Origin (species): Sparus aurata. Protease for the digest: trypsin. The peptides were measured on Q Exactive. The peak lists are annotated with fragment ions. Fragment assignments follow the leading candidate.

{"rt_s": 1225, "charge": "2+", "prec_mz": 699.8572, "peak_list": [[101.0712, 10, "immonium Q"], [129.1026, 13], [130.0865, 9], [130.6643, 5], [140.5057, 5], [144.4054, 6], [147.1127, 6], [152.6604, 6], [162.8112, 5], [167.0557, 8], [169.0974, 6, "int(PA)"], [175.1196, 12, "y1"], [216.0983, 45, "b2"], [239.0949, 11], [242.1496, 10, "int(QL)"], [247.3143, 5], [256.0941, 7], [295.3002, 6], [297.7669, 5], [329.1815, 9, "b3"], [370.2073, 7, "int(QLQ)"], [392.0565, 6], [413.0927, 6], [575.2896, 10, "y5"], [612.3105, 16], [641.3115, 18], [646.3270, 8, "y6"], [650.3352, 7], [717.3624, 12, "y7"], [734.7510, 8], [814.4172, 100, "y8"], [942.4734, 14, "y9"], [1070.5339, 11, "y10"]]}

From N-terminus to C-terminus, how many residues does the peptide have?
13 residues in total.

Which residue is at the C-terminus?
The residue is arginine (R).

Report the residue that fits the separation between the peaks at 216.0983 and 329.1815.
Taking the difference yields 113.0832, in agreement with leucine or isoleucine (L/I), residue mass 113.0841.

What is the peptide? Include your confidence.
#1 SQLQQPAAGSQQR (prob. 99%)

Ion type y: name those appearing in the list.
y1, y5, y6, y7, y8, y9 and y10.

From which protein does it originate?
Zinc finger CCCH domain-containing protein 14 (zc3h14, A0A671V9Q2), residues 431 to 443.

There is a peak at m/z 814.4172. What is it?
The identity of the m/z 814.4172 peak is y8: the last 8 residues (PAAGSQQR), charge 1+.

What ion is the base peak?
The ion observed at m/z 814.4172 is y8. It represents the last 8 residues (PAAGSQQR), charge 1+.